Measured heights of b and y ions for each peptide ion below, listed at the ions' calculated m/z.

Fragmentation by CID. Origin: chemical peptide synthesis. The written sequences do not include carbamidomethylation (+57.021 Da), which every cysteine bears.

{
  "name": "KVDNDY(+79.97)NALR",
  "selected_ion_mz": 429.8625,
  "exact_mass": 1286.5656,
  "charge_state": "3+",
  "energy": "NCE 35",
  "peak_list": [[175.119,17,"y1"],[180.124,1,"y3++"],[228.171,6,"b2"],[229.124,2,"b4++"],[237.145,10,"y4++"],[286.637,9,"b5++"],[288.203,44,"y2"],[343.198,27,"b3"],[359.240,48,"y3"],[408.152,100,"b6++"],[416.173,8,"y6++"],[457.241,10,"b4"],[465.174,34,"b7++"],[473.283,70,"y4"],[500.692,40,"b8++"],[530.708,7,"y8++"],[557.234,7,"b9++"],[572.267,20,"b5"],[580.243,1,"y9++"],[716.313,4,"y5"],[815.297,9,"b6"],[929.340,4,"b7"],[1000.377,2,"b8"]]
}

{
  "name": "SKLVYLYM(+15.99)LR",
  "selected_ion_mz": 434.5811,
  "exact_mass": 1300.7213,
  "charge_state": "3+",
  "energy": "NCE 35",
  "peak_list": [[175.119,5,"y1"],[216.134,3,"b2"],[218.123,1,"y3++"],[288.203,12,"y2"],[296.179,5,"b5++"],[299.655,32,"y4++"],[329.218,1,"b3"],[352.721,43,"b6++"],[356.197,23,"y5++"],[428.287,24,"b4"],[487.262,2,"y7++"],[507.770,11,"b8++"],[543.804,5,"y8++"],[564.312,3,"b9++"],[591.350,31,"b5"],[598.302,100,"y4"],[607.852,7,"y9++"],[704.434,17,"b6"],[711.386,12,"y5"]]
}

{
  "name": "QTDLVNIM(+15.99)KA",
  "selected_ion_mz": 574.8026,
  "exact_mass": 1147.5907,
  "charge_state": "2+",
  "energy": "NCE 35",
  "peak_list": [[218.150,14,"y2"],[345.140,5,"b3"],[365.185,23,"y3"],[458.225,9,"b4"],[478.269,18,"y4"],[530.279,14,"b9++"],[557.293,41,"b5"],[592.312,100,"y5"],[691.381,36,"y6"],[804.465,9,"y7"],[919.492,14,"y8"],[931.455,5,"b8"]]
}

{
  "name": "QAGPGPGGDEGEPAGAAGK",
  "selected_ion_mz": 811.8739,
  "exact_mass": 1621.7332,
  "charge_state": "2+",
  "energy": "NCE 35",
  "peak_list": [[275.171,4,"y3"],[346.208,2,"y4"],[403.230,8,"y5"],[411.199,2,"b5"],[474.267,4,"y6"],[508.251,1,"b6"],[529.741,4,"y12++"],[558.252,3,"y13++"],[565.273,3,"b7"],[571.320,67,"y7"],[606.778,31,"y14++"],[622.294,2,"b8"],[635.289,4,"y15++"],[683.815,90,"y16++"],[700.362,6,"y8"],[712.326,100,"y17++"],[737.321,6,"b9"],[747.845,25,"y18++"],[757.384,21,"y9"],[866.364,3,"b10"],[886.427,10,"y10"],[1001.453,8,"y11"],[1052.428,11,"b12"],[1058.475,11,"y12"],[1115.496,4,"y13"],[1149.481,3,"b13"],[1212.549,10,"y14"],[1220.518,5,"b14"],[1269.571,1,"y15"],[1277.539,2,"b15"],[1348.576,3,"b16"],[1366.623,2,"y16"],[1419.614,2,"b17"],[1423.645,3,"y17"],[1476.635,2,"b18"]]
}

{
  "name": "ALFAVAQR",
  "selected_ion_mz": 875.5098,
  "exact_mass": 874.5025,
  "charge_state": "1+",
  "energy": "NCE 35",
  "peak_list": [[303.178,7,"y2"],[332.197,59,"b3"],[374.215,15,"y3"],[403.234,100,"b4"],[473.283,14,"y4"],[502.302,64,"b5"],[544.320,23,"y5"],[573.340,52,"b6"],[691.389,21,"y6"],[701.398,10,"b7"],[804.473,5,"y7"]]
}

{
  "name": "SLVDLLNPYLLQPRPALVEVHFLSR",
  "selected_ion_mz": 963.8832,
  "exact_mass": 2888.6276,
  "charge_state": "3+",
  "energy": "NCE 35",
  "peak_list": [[415.219,1,"b4"],[528.303,4,"b5"],[641.387,6,"b6"],[712.412,1,"y12++"],[755.430,5,"b7"],[758.431,2,"y6"],[760.938,27,"y13++"],[811.967,2,"b14++"],[824.968,17,"y14++"],[852.483,2,"b8"],[860.493,2,"b15++"],[881.510,11,"y15++"],[887.473,3,"y7"],[938.052,5,"y16++"],[952.554,2,"b17++"],[1015.546,1,"b9"],[1019.583,5,"y17++"],[1068.110,100,"y18++"],[1099.626,2,"y9"],[1116.144,3,"b20++"],[1125.131,73,"y19++"],[1128.630,3,"b10"],[1181.673,35,"y20++"],[1184.673,1,"b21++"],[1238.215,7,"y21++"],[1241.714,4,"b11"],[1258.207,1,"b22++"],[1267.716,2,"y11"],[1295.729,19,"y22++"],[1345.263,3,"y23++"],[1358.265,1,"b24++"],[1369.773,2,"b12"]]
}

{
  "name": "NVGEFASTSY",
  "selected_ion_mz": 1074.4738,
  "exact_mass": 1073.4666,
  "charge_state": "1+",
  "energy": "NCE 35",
  "peak_list": [[370.161,3,"y3"],[400.183,7,"b4"],[457.193,7,"y4"],[528.230,12,"y5"],[547.251,21,"b5"],[618.288,74,"b6"],[675.298,43,"y6"],[705.320,49,"b7"],[804.341,12,"y7"],[806.368,66,"b8"],[861.362,45,"y8"],[893.400,100,"b9"],[960.431,17,"y9"]]
}

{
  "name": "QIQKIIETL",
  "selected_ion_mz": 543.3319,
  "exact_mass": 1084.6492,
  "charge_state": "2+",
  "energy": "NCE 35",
  "peak_list": [[233.150,72,"y2"],[242.150,11,"b2"],[362.192,59,"y3"],[370.208,7,"b3"],[422.761,4,"y7++"],[427.261,7,"b7++"],[475.276,33,"y4"],[477.785,100,"b8++"],[498.303,4,"b4"],[588.360,11,"y5"],[611.388,20,"b5"],[716.455,30,"y6"],[724.472,57,"b6"],[844.514,57,"y7"],[853.514,52,"b7"],[954.562,9,"b8"]]
}

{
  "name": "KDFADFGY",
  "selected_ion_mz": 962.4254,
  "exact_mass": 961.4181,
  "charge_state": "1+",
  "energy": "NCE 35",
  "peak_list": [[386.171,3,"y3"],[391.198,16,"b3"],[462.235,17,"b4"],[501.198,4,"y4"],[572.235,3,"y5"],[577.262,86,"b5"],[719.304,15,"y6"],[724.330,100,"b6"],[781.352,69,"b7"],[834.330,8,"y7"]]
}

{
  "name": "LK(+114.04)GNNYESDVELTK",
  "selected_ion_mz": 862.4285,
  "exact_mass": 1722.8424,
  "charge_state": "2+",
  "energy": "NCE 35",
  "peak_list": [[248.160,2,"y2"],[356.229,12,"b2"],[361.245,9,"y3"],[413.251,4,"b3"],[490.287,12,"y4"],[510.741,1,"b8++"],[527.294,4,"b4"],[589.356,19,"y5"],[641.337,6,"b5"],[682.310,2,"b11++"],[704.383,7,"y6"],[789.376,2,"b13++"],[791.415,22,"y7"],[804.400,11,"b6"],[805.886,42,"y13++"],[920.457,25,"y8"],[933.442,10,"b7"],[1020.474,3,"b8"],[1083.520,21,"y9"],[1135.501,10,"b9"],[1197.563,13,"y10"],[1234.570,10,"b10"],[1311.606,9,"y11"],[1363.612,9,"b11"],[1368.628,100,"y12"],[1476.697,10,"b12"],[1577.744,4,"b13"]]
}

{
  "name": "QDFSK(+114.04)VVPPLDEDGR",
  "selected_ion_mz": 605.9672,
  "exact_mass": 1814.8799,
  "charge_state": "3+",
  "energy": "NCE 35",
  "peak_list": [[232.140,2,"y2"],[401.190,3,"y7++"],[410.203,3,"b6++"],[449.717,100,"y8++"],[459.738,26,"b7++"],[499.251,5,"y9++"],[508.264,3,"b8++"],[548.785,1,"y10++"],[591.237,2,"y5"],[704.321,1,"y6"],[786.904,1,"y13++"],[801.374,7,"y7"],[819.400,4,"b6"],[898.427,35,"y8"],[918.468,23,"b7"]]
}